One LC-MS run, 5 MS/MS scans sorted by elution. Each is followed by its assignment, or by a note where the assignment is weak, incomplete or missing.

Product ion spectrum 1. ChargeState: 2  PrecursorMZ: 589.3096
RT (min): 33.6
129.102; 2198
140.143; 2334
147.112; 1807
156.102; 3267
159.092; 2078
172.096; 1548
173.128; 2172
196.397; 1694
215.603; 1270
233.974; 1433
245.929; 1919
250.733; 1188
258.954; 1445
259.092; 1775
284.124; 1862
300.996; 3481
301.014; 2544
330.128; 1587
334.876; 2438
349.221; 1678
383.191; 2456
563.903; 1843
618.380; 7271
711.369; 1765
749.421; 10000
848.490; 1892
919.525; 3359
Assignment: EEAVMGTK[Lactyl]LK (fairly confident, 85%)
Modifications: lactylation on K8 | Bonds covered: 5 of 9
Identified fragments:
mz,ion
749.42,y6
618.38,y5
919.53,y8
129.10,y1-H2O
848.49,y7
147.11,y1
259.09,b2
330.13,b3

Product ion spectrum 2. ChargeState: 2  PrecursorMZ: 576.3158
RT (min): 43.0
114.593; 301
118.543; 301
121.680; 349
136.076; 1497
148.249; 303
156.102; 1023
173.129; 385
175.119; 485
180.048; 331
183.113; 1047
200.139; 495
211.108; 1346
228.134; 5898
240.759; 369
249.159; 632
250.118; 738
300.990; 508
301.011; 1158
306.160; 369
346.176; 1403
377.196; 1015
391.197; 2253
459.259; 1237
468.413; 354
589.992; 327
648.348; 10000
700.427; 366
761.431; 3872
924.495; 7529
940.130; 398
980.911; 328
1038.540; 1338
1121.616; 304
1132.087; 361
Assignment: LNYIAK[Lactyl]AMR (fairly confident, 90%)
Modifications: lactylation on K6 | Bonds covered: 7 of 8
Identified fragments:
mz,ion
648.35,y5
924.50,y7
228.13,b2
761.43,y6
391.20,b3
136.08,immonium Y
211.11,b2-NH3
1038.54,y8
377.20,y3
200.14,a2
175.12,y1
306.16,y2

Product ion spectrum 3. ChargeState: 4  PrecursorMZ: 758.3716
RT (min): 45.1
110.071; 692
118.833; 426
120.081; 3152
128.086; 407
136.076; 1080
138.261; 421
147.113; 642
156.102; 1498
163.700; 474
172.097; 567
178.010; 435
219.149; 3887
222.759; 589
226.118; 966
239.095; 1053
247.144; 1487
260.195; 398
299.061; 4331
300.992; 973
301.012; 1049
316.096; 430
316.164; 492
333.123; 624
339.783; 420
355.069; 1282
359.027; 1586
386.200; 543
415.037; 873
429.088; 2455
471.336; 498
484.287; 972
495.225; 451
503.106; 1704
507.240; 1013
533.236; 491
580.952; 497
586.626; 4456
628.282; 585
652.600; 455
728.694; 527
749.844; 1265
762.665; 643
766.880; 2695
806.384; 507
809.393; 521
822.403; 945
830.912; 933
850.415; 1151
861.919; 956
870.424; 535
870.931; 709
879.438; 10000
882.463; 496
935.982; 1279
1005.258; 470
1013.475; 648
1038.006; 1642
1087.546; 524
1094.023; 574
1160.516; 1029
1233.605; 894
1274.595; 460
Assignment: FVSMYK[Lactyl]QGM[Oxidation]LPQGEIFHVHNDSHLK (leaning, 80%)
Identified fragments:
mz,ion
879.44,y15²⁺
586.63,y15³⁺
219.15,a2
120.08,immonium F
766.88,y13²⁺
1038.01,y18²⁺
247.14,b2
935.98,y16²⁺
850.42,y7
136.08,immonium Y
1160.52,b9
507.24,b8²⁺
484.29,y4
226.12,int PQ
822.40,y14-NH3²⁺
830.91,y14²⁺
1233.61,y10
870.93,y15-NH3²⁺
110.07,immonium H
1013.48,b8
147.11,y1
333.12,int QGM[Oxidation]
628.28,b5
386.20,int K[Lactyl]QG
870.42,y15-H2O²⁺
316.16,b3-H2O
533.24,int K[Lactyl]QGM[Oxidation]
495.23,int MYK[Lactyl]
260.20,y2

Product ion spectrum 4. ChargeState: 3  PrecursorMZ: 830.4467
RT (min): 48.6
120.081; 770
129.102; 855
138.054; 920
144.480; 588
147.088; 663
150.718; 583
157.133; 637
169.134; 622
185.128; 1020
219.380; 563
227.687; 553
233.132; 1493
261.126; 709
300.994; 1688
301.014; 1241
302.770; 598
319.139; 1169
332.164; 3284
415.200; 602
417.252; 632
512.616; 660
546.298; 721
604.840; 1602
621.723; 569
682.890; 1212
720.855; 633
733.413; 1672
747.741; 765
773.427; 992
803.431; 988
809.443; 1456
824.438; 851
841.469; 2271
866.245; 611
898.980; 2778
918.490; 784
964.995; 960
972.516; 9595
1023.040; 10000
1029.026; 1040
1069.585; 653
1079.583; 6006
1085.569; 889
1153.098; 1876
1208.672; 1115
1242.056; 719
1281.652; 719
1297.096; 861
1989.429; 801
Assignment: IAM[Oxidation]LTFDK[hydroxyisobutyryl]TRPPVAAGATGLAQR at M+2 (tentative, 40%)
Identified fragments:
mz,ion
972.52,b18²⁺
332.16,b3
733.41,y15²⁺
604.84,y13²⁺
682.89,y14²⁺
1208.67,y13
185.13,b2
773.43,y8
120.08,immonium F
546.30,b5
1069.59,y20-H2O²⁺
157.13,a2

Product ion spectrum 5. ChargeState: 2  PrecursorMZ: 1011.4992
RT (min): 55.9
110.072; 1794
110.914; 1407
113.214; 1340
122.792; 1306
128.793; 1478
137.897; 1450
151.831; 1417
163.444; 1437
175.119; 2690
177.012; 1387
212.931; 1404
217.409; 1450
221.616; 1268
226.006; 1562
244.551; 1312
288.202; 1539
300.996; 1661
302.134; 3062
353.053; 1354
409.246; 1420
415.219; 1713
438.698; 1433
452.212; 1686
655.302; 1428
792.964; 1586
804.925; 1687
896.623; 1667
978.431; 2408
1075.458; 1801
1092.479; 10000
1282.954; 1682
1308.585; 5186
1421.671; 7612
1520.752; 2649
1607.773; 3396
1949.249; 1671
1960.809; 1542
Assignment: ETALSVLK[hydroxyisobutyryl]NTEEDSEIR at M+2 (doubtful, 30%); ETALSVLK[hydroxyisobutyryl]N[Deamidated]TEEDSEIR at M+1 (doubtful, 10%)
Identified fragments for the first candidate:
mz,ion
1092.48,y9
302.13,b3
175.12,y1
978.43,y8
1075.46,y9-NH3
415.22,b4
288.20,y2

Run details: The sample comes from Frankliniella sp. BIOUG14947-G11. The sample: material: whole insect; extract: anti-lactyllysine immunoaffinity enrichment. Protease used: trypsin. Which instrument and fragmentation? Q Exactive HF and HCD.